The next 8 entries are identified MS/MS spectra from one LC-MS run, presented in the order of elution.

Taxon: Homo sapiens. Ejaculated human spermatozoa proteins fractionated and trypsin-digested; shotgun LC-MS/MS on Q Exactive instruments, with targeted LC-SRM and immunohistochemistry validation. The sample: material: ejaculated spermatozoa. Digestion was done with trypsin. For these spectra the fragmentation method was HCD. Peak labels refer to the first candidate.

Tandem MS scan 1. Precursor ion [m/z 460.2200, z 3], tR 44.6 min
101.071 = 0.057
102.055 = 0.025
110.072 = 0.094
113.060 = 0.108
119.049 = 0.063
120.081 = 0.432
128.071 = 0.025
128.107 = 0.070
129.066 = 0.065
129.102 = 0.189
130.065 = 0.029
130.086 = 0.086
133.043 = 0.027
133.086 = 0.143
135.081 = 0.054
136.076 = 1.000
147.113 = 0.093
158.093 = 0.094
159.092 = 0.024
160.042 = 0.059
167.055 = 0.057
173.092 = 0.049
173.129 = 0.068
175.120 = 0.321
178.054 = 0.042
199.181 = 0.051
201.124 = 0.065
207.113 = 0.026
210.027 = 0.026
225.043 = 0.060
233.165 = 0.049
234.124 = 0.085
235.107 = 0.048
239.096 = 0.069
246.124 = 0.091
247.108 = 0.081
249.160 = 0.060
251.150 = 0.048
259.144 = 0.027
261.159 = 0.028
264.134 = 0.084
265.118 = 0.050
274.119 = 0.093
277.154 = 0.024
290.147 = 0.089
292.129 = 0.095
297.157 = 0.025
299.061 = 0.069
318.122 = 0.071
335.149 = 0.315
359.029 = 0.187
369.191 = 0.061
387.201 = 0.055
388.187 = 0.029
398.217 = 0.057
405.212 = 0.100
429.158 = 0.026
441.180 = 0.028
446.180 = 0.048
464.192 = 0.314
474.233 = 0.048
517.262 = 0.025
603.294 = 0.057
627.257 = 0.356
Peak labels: y_1 +R 175.12, y_2 +C(+57.02) 335.15, y_3 +E 464.19, y_4 +Y 627.26, b_2 +QY 292.13, b_3 +L 405.21, y_1-NH3 158.09, y_2-NH3 318.12, y_3-H2O 446.18, b_2-H2O 274.12, b_3-H2O 387.20, b_3-NH3 388.19, a_1 101.07, a_2 264.13, internal SL-CO 173.13, internal SL 201.12, internal FS-CO 207.11, internal LF-CO 233.17, internal FS 235.11, internal YL-CO 249.16, internal LF 261.16, internal YL 277.15, immonium E 102.06, immonium F 120.08, immonium C(cam) 133.04, immonium Y 136.08
Rank 1: QYLFSLYEC(+57.02)R
Assignment confidence: 99%
Bonds covered: 6 of 9
Source protein: 26S proteasome non-ATPase regulatory subunit 6 (PSMD6, Q15008)
Protein positions: 258-267
Stretches of unproven order: Q1-Y2, F4-L6

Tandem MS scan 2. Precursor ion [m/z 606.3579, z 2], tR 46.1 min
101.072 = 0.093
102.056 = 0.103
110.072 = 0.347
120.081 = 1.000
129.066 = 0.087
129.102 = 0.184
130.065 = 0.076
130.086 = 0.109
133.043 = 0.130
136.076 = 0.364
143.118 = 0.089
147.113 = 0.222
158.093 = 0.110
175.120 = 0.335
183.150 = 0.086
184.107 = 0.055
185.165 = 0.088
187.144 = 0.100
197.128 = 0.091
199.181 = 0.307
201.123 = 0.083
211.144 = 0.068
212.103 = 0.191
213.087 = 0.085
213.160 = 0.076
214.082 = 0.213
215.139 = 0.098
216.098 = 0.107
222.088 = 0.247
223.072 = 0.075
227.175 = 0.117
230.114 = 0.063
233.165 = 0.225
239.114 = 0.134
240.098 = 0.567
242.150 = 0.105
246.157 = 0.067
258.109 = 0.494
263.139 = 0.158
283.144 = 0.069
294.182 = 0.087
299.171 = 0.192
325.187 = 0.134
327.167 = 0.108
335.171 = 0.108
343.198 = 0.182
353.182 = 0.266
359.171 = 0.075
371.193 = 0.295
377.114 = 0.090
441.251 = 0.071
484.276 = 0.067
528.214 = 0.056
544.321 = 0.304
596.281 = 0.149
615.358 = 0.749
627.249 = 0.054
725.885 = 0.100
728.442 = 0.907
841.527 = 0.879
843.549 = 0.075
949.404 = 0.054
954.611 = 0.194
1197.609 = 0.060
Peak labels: y_1 +R 175.12, y_2 +A 246.16, y_5 +GLQ 544.32, y_6 +A 615.36, y_7 +I 728.44, y_8 +L 841.53, y_9 +L 954.61, b_2 +(+42.01)-NT 258.11, b_3 +L 371.19, b_4 +L 484.28, y_1-NH3 158.09, b_2-H2O 240.10, b_3-H2O 353.18, a_1 129.07, a_2 230.11, a_3 343.20, internal TL-CO 187.14, internal TL-H2O 197.13, internal LL-CO 199.18, internal TL 215.14, internal LL 227.18, internal LQ 242.15, internal GLQ 299.17, immonium Q 101.07
Rank 1: (+42.01)-NTLLIAGLQAR
Assignment confidence: 99%
Bonds covered: 7 of 10
Source protein: Dolichyl-diphosphooligosaccharide--protein glycosyltransferase 48 kDa subunit (DDOST, P39656)
Protein positions: 240-250
Stretches of unproven order: N1-T2, G7-Q9

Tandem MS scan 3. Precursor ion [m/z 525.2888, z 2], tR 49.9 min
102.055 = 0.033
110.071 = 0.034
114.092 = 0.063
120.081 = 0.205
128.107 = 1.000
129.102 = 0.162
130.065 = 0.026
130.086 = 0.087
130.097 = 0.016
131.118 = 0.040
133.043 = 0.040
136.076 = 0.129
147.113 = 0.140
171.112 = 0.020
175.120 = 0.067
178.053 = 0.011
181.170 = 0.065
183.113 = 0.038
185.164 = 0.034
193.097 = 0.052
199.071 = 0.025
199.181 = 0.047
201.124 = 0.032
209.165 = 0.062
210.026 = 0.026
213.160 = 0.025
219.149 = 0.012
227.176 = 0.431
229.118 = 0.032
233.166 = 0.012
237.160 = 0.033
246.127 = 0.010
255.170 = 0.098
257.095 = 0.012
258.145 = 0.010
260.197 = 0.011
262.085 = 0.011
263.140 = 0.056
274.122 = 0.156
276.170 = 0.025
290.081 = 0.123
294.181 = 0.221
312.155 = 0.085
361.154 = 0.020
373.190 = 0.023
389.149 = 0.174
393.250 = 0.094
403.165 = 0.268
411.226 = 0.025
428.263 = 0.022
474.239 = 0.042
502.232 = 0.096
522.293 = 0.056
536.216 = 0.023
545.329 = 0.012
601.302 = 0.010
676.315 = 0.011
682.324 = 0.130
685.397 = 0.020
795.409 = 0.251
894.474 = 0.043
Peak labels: y_1 +K 147.11, y_2 +F 294.18, y_3 +V 393.25, y_4 +E 522.29, y_5 +C(+57.02) 682.32, y_6 +L 795.41, y_7 +V 894.47, b_2 +(+42.01)-LV 255.17, y_1-H2O 129.10, y_1-NH3 130.09, y_2-H2O 276.17, b_2-H2O 237.16, a_1 128.11, a_2 227.18, internal VL-CO 185.16, internal EV-CO 201.12, internal VL 213.16, internal EV 229.12, internal LC(+57.02)-CO 246.13, internal C(+57.02)E-CO 262.09, internal LC(+57.02) 274.12, internal C(+57.02)E 290.08, internal VLC(+57.02) 373.19, internal C(+57.02)EV 389.15, internal LC(+57.02)E 403.17, internal VLC(+57.02)E 502.23, internal C(+57.02)EVF 536.22, immonium E 102.06, immonium F 120.08, immonium C(cam) 133.04
Rank 1: (+42.01)-LVLC(+57.02)EVFK
Assignment confidence: 99%
Bonds covered: 7 of 7
Source protein: Glutamine synthetase (GLUL, P15104)
Protein positions: 96-103
Stretches of unproven order: none

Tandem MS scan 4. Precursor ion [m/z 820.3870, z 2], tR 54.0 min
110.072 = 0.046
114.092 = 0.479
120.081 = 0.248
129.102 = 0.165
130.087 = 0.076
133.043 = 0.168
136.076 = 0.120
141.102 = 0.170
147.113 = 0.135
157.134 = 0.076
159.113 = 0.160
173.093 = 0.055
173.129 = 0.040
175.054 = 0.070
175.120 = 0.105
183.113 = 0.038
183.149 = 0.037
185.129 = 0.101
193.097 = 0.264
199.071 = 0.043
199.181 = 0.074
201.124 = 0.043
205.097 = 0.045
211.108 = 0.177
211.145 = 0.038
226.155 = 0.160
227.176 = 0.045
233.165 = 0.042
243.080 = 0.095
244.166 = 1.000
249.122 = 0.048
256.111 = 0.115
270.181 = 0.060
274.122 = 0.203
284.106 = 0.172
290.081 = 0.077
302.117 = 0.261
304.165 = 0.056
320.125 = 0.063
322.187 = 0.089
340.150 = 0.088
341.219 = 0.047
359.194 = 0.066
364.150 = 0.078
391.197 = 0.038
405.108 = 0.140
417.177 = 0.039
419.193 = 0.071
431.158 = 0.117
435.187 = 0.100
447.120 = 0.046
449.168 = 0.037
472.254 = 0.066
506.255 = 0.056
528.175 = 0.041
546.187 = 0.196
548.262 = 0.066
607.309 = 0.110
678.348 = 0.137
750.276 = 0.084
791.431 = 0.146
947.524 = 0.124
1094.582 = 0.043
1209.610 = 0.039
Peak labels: y_1 +K 147.11, y_2 +P 244.17, y_3 +D 359.19, y_4 +F 506.26, y_5 +T 607.31, y_6 +A 678.35, y_7 +I 791.43, y_9 +GV 947.52, y_10 +F 1094.58, y_11 +D 1209.61, b_2 +(+42.01)-VC(+57.02) 302.12, b_3 +E 431.16, b_4 +D 546.19, b_6 +FG 750.28, y_1-H2O 129.10, y_1-NH3 130.09, y_2-H2O 226.16, b_2-H2O 284.11, b_4-H2O 528.18, a_1 114.09, a_2 274.12, internal IA-CO 157.13, internal AT 173.09, internal IA 185.13, internal FG 205.10, internal TF 249.12, internal GVI 270.18, internal C(+57.02)E 290.08, internal FGV 304.17, internal DFG 320.13, internal GVIA 341.22, internal TFD 364.15, internal C(+57.02)ED 405.11, internal DFGV 419.19, internal ATFD 435.19, internal EDFG 449.17, immonium F 120.08, immonium C(cam) 133.04
Rank 1: (+42.01)-VC(+57.02)EDFGVIATFDPK
Assignment confidence: 99%
Bonds covered: 12 of 13
Source protein: Glutamine synthetase (GLUL, P15104)
Protein positions: 228-241
Stretches of unproven order: V1-C2

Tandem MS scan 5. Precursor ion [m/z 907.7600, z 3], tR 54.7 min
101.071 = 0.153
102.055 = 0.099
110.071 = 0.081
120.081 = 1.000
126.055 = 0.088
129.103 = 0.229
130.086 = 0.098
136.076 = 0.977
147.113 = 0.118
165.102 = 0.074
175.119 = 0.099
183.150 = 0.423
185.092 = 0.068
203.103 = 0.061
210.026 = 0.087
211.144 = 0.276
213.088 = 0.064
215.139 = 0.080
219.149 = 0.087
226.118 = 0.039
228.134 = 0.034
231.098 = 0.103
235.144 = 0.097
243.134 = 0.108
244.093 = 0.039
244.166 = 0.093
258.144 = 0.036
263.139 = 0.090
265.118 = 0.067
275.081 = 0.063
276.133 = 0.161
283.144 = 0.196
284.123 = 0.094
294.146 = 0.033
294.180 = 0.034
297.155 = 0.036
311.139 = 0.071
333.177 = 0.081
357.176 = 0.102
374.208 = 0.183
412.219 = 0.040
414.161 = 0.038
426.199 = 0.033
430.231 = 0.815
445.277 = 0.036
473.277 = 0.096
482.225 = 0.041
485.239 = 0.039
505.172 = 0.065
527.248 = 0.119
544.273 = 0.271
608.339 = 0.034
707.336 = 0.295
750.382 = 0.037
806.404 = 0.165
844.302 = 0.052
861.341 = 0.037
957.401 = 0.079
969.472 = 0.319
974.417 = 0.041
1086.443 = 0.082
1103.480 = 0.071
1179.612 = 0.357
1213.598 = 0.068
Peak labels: y_1 +K 147.11, y_3 +GE 333.18, y_4 +P 430.23, y_5 +N 544.27, y_6 +Y 707.34, y_7 +V 806.40, y_8 +Y 969.47, y_8²⁺ 485.24, y_10 +PI 1179.61, b_2 +TE 231.10, b_4 +NC(+57.02) 505.17, b_7 +IEN 861.34, b_8 +L 974.42, y_1-H2O 129.10, y_1-NH3 130.09, y_2-H2O 258.14, y_4-H2O 412.22, y_5-NH3 527.25, b_2-H2O 213.09, b_8-NH3 957.40, b_9-NH3 1086.44, a_2 203.10, internal PI-CO 183.15, internal PI 211.14, internal IE-CO 215.14, internal QP 226.12, internal NL 228.13, internal YV-CO 235.14, internal IE 243.13, internal EN 244.09, internal YV 263.14, internal NC(+57.02) 275.08, internal FQ 276.13, internal YF-CO 283.14, internal PGE 284.12, internal YF 311.14, internal IEN 357.18, internal PIY 374.21, internal YVY 426.20, internal PIYV 473.28, internal PIYVYN 750.38, immonium Q 101.07, immonium E 102.06, immonium F 120.08, immonium Y 136.08
Rank 1: TENC(+57.02)IENLEYFQPIYVYNPGEK as its M+1 isotope
Assignment confidence: 90%
Bonds covered: 12 of 21
Source protein: Ecto-ADP-ribosyltransferase 3 (ART3, Q13508)
Protein positions: 264-285
Stretches of unproven order: T1-E2, N3-C4, I5-N7, E9-Q12, P13-I14, G20-E21

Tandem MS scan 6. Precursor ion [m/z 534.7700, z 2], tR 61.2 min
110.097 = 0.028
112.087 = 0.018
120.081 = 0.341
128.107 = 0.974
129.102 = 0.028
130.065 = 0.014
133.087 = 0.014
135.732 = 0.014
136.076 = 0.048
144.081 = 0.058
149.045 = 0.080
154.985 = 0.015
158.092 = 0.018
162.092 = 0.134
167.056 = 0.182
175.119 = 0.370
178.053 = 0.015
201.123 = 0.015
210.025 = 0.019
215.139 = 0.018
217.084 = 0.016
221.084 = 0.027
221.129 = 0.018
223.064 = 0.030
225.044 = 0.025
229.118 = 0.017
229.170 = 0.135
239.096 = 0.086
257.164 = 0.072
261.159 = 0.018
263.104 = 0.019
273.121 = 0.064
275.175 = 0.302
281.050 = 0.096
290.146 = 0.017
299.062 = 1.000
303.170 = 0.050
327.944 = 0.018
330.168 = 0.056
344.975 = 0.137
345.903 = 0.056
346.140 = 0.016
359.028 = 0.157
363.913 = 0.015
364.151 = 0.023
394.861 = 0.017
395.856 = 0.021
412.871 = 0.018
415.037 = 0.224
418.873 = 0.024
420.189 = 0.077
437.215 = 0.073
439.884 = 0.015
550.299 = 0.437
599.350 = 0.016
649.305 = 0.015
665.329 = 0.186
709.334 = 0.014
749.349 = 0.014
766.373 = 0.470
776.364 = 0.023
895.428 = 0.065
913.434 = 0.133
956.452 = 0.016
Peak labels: y_1 +R 175.12, y_2 +D 290.15, y_3 +F 437.22, y_4 +L 550.30, y_5 +D 665.33, y_6 +T 766.37, y_7 +F 913.43, b_2 +(+42.01)-LF 303.17, y_1-NH3 158.09, y_2-NH3 273.12, y_3-NH3 420.19, y_6-NH3 749.35, y_7-H2O 895.43, a_1 128.11, a_2 275.18, internal DL-CO 201.12, internal TD 217.08, internal DL 229.12, internal LF 261.16, internal FD 263.10, internal TDL 330.17, internal FTD-H2O 346.14, internal FTD 364.15, immonium R-NH3 112.09, immonium F 120.08
Rank 1: (+42.01)-LFTDLFDR
Assignment confidence: 99%
Bonds covered: 7 of 7
Stretches of unproven order: none

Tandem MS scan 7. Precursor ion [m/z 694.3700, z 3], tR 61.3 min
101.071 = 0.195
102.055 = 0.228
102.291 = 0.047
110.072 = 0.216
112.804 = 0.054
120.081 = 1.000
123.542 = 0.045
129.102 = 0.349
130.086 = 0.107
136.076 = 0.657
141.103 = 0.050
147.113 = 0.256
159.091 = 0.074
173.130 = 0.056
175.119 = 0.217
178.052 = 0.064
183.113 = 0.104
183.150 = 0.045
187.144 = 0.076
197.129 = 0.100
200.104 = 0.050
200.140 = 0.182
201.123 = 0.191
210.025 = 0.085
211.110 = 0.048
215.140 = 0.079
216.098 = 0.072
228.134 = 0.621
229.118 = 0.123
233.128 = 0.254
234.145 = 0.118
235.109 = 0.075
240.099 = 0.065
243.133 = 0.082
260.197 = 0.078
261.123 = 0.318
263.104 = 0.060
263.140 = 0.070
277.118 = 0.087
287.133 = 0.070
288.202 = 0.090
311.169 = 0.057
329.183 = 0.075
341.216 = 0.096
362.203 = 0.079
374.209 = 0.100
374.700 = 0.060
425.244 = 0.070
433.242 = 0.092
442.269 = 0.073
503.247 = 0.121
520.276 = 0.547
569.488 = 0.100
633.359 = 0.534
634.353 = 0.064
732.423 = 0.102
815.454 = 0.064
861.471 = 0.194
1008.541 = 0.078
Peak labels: y_1 +K 147.11, y_2 +S 234.15, y_4 +GA 362.20, y_5 +A 433.24, y_6 +S 520.28, y_7 +I 633.36, y_8 +V 732.42, y_9 +E 861.47, y_10 +F 1008.54, b_2 +LN 228.13, b_3 +L 341.22, b_4 +T 442.27, b_7 +PYL 815.45, y_1-H2O 129.10, y_1-NH3 130.09, y_6-NH3 503.25, b_2-NH3 211.11, b_4-NH3 425.24, a_2 200.14, internal IS-CO 173.13, internal IS-H2O 183.11, internal LT-CO 187.14, internal LT-H2O 197.13, internal AGA 200.10, internal IS 201.12, internal LT 215.14, internal SAG 216.10, internal EV 229.12, internal PY-CO 233.13, internal LE 243.13, internal PY 261.12, internal FE 277.12, internal SAGA 287.13, internal NLT 329.18, internal PYL 374.21, immonium Q 101.07, immonium E 102.06, immonium F 120.08, immonium Y 136.08
Rank 1: LNLTPYLEQFEVISAGASK as its M+1 isotope
Assignment confidence: 90%
Bonds covered: 13 of 18
Source protein: Dynein axonemal heavy chain 12 (DNAH12, Q6ZR08)
Protein positions: 804-822
Stretches of unproven order: L1-N2, P5-L7, E8-Q9, G16-A17

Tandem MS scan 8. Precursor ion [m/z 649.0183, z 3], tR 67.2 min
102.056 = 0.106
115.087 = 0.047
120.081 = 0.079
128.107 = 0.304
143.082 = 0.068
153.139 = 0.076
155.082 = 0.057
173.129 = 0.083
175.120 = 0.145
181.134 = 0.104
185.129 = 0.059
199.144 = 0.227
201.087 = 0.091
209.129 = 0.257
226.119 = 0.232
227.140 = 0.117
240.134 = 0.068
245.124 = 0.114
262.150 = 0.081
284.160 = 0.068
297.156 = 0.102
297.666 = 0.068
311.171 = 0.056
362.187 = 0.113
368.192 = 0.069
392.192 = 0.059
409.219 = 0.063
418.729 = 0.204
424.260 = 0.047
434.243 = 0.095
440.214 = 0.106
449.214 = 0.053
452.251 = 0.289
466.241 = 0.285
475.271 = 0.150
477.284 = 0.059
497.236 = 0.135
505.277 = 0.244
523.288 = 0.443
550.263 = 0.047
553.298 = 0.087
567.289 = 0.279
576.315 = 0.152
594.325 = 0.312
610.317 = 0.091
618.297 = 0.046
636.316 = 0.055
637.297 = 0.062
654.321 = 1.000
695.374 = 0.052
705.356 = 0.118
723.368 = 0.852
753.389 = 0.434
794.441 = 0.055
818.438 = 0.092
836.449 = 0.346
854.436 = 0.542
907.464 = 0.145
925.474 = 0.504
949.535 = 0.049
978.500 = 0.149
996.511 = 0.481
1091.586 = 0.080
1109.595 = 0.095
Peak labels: y_1 +R 175.12, y_2 +S 262.15, y_3 +F 409.22, y_4 +G 466.24, y_5 +T 567.29, y_6 +S 654.32, y_7 +V 753.39, y_8 +T 854.44, y_9 +A 925.47, y_10 +A 996.51, y_11 +L 1109.60, b_2 +(+42.01)-LA 227.14, b_3 +G 284.16, b_5 +PA 452.25, b_6 +A 523.29, b_7 +A 594.33, b_8 +E 723.37, b_9 +L 836.45, b_10 +L 949.54, y_2-NH3 245.12, y_3-NH3 392.19, y_4-NH3 449.21, y_5-NH3 550.26, y_6-H2O 636.32, y_6-NH3 637.30, y_7-H2O²⁺ 368.19, y_9-H2O 907.46, y_10-H2O 978.50, y_11-H2O 1091.59, b_2-H2O 209.13, b_5-H2O 434.24, b_6-H2O 505.28, b_7-H2O 576.32, b_8-H2O 705.36, b_9-H2O 818.44, a_1 128.11, a_2 199.14, a_8 695.37, internal AA-CO 115.09, internal AA 143.08, internal GP 155.08, internal LA 185.13, internal AE 201.09, internal AGP 226.12, internal PAA 240.13, internal AGPA 297.16, internal PAAA 311.17, internal PAAAE 440.21, internal PAAAEL 553.30, immonium E 102.06, immonium F 120.08
Rank 1: (+42.01)-LAGPAAAELLAATVSTGFSR
Assignment confidence: 99%
Bonds covered: 17 of 19
Source protein: Protein MENT (MENT, Q9BUN1)
Protein positions: 77-96
Stretches of unproven order: L1-A2, P4-A5